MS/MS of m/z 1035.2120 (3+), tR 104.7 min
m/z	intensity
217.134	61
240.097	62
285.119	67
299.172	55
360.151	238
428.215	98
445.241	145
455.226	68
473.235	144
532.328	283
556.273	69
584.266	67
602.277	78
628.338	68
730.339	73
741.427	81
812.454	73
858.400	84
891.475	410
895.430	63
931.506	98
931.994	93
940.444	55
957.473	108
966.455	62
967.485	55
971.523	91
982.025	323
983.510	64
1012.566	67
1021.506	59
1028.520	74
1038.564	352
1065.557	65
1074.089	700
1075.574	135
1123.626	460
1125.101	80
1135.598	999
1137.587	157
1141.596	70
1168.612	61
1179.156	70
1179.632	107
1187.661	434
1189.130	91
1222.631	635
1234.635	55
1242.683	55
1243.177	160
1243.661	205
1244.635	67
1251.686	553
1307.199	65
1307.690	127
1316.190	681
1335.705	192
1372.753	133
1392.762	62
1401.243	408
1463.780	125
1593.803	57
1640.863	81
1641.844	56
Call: SSQGLEQQVAITRLEQISPFPFDLIMR
Confidence: almost certain, 99%
PTMs: none; Calculated monoisotopic mass: 3102.6172 Da; Precursor error: -1.0 ppm; Share of listed intensity explained: 82%; Cleavages seen: 17 of 26; Organism: Mus musculus
Annotated peaks:
285.12 → b3-H2O
299.17 → internal QGL
360.15 → b4
428.22 → internal QGLE
445.24 → a5
455.23 → b5-H2O
473.24 → b5
532.33 → y4
584.27 → b6-H2O
602.28 → b6
730.34 → b7
858.40 → b8
891.48 → y7
931.51 → y15 2+
940.44 → b9-NH3
957.47 → b9
982.03 → y16 2+
1021.51 → y8-NH3
1028.52 → b10
1038.56 → y8
1065.56 → y18-NH3 2+
1074.09 → y18 2+
1123.63 → y19 2+
1135.60 → y9
1141.60 → b11
1179.16 → y20-NH3 2+
1187.66 → y20 2+
1222.63 → y10
1242.68 → y21-H2O 2+
1243.18 → y21-NH3 2+
1251.69 → y21 2+
1307.20 → y22-H2O 2+
1307.69 → y22-NH3 2+
1316.19 → y22 2+
1335.71 → y11
1372.75 → y23 2+
1392.76 → y24-NH3 2+
1401.24 → y24 2+
1463.78 → y12
1640.86 → b15

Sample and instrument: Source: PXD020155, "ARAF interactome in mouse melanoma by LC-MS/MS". Material from Mus musculus was analysed. Digest: trypsin. Which instrument and fragmentation? Q Exactive HF-X and HCD.